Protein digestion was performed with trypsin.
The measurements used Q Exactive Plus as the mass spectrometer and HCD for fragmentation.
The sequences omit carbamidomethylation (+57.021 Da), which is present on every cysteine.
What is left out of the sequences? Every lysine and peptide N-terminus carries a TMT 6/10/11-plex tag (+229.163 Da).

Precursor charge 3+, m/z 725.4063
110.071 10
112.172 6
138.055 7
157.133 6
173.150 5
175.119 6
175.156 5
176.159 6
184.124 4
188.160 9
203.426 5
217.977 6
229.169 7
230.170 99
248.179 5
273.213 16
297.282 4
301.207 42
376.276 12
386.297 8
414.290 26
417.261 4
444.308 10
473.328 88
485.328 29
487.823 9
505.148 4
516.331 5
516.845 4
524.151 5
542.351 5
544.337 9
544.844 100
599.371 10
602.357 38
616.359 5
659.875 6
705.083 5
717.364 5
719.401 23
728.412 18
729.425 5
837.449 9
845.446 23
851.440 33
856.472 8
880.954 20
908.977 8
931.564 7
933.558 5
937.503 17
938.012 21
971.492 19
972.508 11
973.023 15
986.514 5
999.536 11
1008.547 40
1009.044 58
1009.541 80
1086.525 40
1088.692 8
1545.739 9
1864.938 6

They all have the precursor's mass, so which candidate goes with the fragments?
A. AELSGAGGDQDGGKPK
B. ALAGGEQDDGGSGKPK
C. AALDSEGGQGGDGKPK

B

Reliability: 99%
Peaks accounted for:
230.170 → cleaved tag
273.213 → a1
301.207 → b1
376.276 → y1
386.297 → a2
414.290 → b2
444.308 → y4^2
473.328 → y2
485.328 → b3
487.823 → y5^2
516.331 → y6^2
542.351 → b4
544.844 → y7^2
599.371 → b5
602.357 → y8^2
659.875 → y9^2
719.401 → precursor-H2O^3
728.412 → b6
845.446 → y13^2
851.440 → b14^2
856.472 → b7
880.954 → y14^2
937.503 → y15^2
938.012 → y15^2 M+1
971.492 → b8
1086.525 → b9